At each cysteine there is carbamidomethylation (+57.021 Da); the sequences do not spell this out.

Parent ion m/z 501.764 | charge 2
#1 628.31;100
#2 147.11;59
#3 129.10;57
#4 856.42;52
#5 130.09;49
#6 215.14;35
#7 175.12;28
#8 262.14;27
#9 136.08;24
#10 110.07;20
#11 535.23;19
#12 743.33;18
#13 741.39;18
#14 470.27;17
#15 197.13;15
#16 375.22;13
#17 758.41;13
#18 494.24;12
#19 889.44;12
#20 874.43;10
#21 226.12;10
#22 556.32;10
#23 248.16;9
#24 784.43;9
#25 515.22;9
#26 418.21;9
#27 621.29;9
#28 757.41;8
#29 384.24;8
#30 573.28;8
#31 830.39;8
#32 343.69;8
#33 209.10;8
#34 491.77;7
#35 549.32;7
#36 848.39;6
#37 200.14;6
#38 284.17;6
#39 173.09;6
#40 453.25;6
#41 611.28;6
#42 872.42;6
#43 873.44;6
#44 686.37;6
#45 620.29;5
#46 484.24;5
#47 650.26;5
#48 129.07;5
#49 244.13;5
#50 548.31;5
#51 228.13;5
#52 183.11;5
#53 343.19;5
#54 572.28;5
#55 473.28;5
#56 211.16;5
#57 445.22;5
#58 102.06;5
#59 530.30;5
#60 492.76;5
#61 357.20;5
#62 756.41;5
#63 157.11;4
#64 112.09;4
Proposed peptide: INREDLDK
Est. probability: 99%
Next best: -
PTMs: none; Theoretical neutral mass: 1001.5142 Da; Backbone bonds with an ion: 6 of 7; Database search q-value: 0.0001; Protein: Signal peptide peptidase SppA, 67K type (sppA, D5REW1); Location: 246-253; Organism: Fusobacterium nucleatum; Neutral mass: 1001.513 Da
Ions assigned: 102.06 (imm E), 112.09 (imm R-NH3), 129.10 (y1-H2O), 130.09 (y1-NH3), 147.11 (y1), 200.14 (a2), 228.13 (b2), 244.13 (y2-H2O), 262.14 (y2), 375.22 (y3), 384.24 (b3), 445.22 (y7²⁺), 492.76 (p-H2O²⁺), 515.22 (internal NRED), 611.28 (b5-NH3), 628.31 (b5), 741.39 (b6), 856.42 (b7), 872.42 (y7-NH3), 889.44 (y7)
Likely co-fragmented peptide: RVVDMNDR/2 at m/z 502.75, with 175.12 (y1), 470.27 (b4), 535.23 (y4), 650.26 (y5), 830.39 (b7), 848.39 (y7)

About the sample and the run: The sample under study is from Fusobacterium nucleatum subsp. nucleatum ATCC 23726. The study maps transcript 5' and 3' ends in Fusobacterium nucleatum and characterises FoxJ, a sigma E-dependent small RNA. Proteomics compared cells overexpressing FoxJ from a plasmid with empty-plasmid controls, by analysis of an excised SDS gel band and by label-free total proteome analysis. The sample: strain: ATCC 23726; material: cells; genome: NZ_CP028109.1. For digestion, trypsin was used. Instrument: Orbitrap Fusion, HCD.